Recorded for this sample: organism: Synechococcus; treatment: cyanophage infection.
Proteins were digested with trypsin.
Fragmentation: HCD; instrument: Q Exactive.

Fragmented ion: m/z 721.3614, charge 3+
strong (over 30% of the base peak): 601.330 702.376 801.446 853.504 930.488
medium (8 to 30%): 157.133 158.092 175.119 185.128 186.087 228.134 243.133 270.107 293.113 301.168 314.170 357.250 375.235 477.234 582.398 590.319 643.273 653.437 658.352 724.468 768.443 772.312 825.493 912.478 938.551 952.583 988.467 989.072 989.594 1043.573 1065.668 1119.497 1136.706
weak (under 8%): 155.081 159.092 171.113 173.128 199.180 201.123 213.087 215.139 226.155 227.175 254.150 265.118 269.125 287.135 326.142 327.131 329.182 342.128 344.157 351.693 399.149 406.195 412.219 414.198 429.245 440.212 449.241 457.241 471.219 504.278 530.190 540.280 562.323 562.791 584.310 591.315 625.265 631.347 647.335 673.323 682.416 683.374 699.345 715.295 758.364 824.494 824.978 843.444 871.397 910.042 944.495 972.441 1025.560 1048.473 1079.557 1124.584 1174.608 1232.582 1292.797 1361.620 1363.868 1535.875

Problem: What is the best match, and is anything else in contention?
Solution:
1. ALEYIGPDEMLEVTPESIR (0.99)

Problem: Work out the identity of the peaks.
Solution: 601.33: y5, 702.38: y6, 801.45: y7, 930.49: y8, 185.13: b2, 301.17: y5(2+), 157.13: a2, 314.17: b3, 1043.57: y9, 158.09: y1-NH3, 477.23: b4, 1119.50: b10, 988.47: b9, 590.32: b5, 375.24: y3, 243.13: int. LE, 175.12: y1, 293.11: int. EY, 912.48: y8-H2O, 270.11: int. GPD, 504.28: y4, 201.12: int. VT, 562.32: a5, 351.69: y6(2+), 399.15: int. GPDE, 215.14: int. LE-CO, 1361.62: b12, 171.11: int. IG, 449.24: a4, 1174.61: y10, 342.13: int. PDE, 406.20: int. LEY, 715.30: int. PDEMLE, 1025.56: y9-H2O, 155.08: int. GP, 173.13: int. VT-CO, 647.34: b6, 265.12: int. EY-CO, 213.09: int. PD, 758.36: y13(2+), 1232.58: b11

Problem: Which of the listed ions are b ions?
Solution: b2, b3, b4, b5, b6, b9, b10, b11 and b12.